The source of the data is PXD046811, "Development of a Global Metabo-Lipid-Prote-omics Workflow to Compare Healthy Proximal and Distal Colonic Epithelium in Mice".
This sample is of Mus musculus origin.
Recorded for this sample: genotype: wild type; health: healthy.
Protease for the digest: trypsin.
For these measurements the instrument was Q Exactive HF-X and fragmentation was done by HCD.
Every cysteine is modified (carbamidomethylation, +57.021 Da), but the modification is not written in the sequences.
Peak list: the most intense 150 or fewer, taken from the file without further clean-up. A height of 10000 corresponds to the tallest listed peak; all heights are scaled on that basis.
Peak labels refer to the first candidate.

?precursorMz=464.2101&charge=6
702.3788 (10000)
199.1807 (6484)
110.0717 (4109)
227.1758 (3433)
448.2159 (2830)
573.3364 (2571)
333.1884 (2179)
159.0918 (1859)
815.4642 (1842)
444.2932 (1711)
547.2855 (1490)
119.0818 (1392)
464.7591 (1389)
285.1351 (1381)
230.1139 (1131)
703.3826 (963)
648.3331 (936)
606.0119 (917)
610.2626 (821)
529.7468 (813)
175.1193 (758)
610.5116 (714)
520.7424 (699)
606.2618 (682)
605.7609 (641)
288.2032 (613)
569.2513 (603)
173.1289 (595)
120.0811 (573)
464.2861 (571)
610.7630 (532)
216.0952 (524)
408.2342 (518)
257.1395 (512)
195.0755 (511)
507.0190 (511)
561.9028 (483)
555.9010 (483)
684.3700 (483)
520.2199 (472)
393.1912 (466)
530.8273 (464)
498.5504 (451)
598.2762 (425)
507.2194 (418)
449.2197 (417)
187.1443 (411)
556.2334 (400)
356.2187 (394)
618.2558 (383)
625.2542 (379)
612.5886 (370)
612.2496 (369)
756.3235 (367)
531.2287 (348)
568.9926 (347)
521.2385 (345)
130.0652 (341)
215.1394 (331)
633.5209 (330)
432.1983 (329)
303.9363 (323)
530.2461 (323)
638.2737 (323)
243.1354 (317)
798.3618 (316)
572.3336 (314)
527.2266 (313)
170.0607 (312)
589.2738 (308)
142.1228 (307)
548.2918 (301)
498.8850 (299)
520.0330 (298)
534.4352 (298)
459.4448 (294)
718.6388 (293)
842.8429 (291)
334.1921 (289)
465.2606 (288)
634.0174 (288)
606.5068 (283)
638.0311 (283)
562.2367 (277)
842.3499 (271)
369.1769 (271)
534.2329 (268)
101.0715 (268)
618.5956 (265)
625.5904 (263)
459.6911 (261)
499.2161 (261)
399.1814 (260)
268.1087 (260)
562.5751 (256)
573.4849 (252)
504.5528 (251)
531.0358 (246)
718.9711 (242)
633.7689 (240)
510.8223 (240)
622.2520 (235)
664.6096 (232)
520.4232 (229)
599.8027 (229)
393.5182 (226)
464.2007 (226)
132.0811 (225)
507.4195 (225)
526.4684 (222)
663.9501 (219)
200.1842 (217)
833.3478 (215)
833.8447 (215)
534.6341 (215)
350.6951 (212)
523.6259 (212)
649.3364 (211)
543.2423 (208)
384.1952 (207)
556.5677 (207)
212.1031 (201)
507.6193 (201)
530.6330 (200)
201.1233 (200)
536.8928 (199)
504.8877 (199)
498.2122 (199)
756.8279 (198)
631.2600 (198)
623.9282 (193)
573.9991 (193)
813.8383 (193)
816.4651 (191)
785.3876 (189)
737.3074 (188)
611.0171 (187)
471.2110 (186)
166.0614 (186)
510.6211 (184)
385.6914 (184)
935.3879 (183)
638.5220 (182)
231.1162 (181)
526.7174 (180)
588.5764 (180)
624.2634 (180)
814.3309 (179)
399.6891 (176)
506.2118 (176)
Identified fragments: y(1) (175.1193), y(3) (333.1884), y(4) (448.2159), y(5) (547.2855), y(6) (648.3331), y(7) (785.3876), y(10)(2+) (529.7468), y(11)(2+) (598.2762), y(11)(3+) (399.1814), y(14)(2+) (756.3235), y(14)(3+) (504.5528), y(15)(2+) (813.8383), y(16)(2+) (842.3499), y(16)(3+) (561.9028), y(17)(2+) (935.3879), y(17)(3+) (623.9282), y(19)(3+) (718.6388), b(2) (215.1394), y(4)-17(2+) (216.0952), y(7)-18(2+) (384.1952), y(10)-18(2+) (520.7424), y(11)-18(2+) (589.2738), y(16)-18(2+) (833.3478), a(2) (187.1443), int FHW (471.2110), imm(Q) (101.0715), imm(H) (110.0717), imm(F) (120.0811), imm(W) (159.0918), y(3) isotope (334.1921), y(4) isotope (449.2197), y(14)(3+) isotope (504.8877), y(10)(2+) isotope (530.2461), y(5) isotope (548.2918), y(16)(3+) isotope (562.2367), y(16)(3+) 2nd isotope (562.5751), y(17)(3+) isotope (624.2634), y(6) isotope (649.3364), y(19)(3+) isotope (718.9711), y(14)(2+) isotope (756.8279), y(16)-18(2+) isotope (833.8447)
Putative IDs:
1. LTQFHFHWGN(deam)SNDHGSEHTVDGTR (75%)
2. LTQFHFHWGNSN(deam)DHGSEHTVDGTR (15%)
These differ only in where the modification sits.